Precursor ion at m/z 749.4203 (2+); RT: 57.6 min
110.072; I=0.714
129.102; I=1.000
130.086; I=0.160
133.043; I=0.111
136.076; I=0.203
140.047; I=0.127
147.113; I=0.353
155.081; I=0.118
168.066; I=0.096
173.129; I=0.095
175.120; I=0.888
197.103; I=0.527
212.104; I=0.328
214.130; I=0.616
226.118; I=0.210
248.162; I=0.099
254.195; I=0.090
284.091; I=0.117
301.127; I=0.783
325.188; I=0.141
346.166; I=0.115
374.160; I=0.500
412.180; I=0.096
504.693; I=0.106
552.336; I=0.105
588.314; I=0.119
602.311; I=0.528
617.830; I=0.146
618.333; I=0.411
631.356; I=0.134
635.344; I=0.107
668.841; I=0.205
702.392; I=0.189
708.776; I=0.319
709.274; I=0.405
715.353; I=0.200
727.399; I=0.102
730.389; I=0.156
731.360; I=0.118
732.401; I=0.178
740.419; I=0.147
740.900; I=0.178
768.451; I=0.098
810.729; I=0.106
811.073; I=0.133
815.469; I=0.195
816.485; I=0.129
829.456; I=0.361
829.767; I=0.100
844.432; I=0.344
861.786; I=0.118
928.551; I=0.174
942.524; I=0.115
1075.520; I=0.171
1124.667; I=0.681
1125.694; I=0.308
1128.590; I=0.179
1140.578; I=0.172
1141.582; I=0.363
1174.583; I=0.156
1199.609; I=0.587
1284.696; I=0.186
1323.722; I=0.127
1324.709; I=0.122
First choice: GRC[+57.0215]PVLIATNVAAR, secure
Modifications: carbamidomethylation on C3; Molecular formula: C63H112N22O18S; Calculated monoisotopic mass: 1496.8246 Da; Mass error: +1.0 ppm; Cleavages seen: 7 of 13; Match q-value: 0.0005; Measured neutral mass: 1496.826 Da
Fragment assignments: 175.120 = y1, 1124.667 = y11, 214.130 = b2, 197.103 = b2-NH3, 374.160 = b3, 618.333 = b12-NH3++, 815.469 = y8, 702.392 = y7, 1284.696 = y12, 740.900 = precursor-NH3++, 928.551 = y9, 740.419 = precursor-H2O++, 617.830 = b12-H2O++, 631.356 = y6, 1323.722 = b13, 346.166 = a3, 133.043 = immonium C(cam)

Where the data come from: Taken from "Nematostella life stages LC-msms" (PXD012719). The sample was obtained from Nematostella vectensis. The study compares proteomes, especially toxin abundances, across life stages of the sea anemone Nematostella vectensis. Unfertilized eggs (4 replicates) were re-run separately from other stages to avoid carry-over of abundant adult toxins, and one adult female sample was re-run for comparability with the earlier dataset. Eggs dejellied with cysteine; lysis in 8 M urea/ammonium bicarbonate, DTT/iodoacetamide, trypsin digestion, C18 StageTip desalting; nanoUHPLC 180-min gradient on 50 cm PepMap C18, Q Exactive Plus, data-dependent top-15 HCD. Digestion enzyme: trypsin. Which fragmentation method? HCD.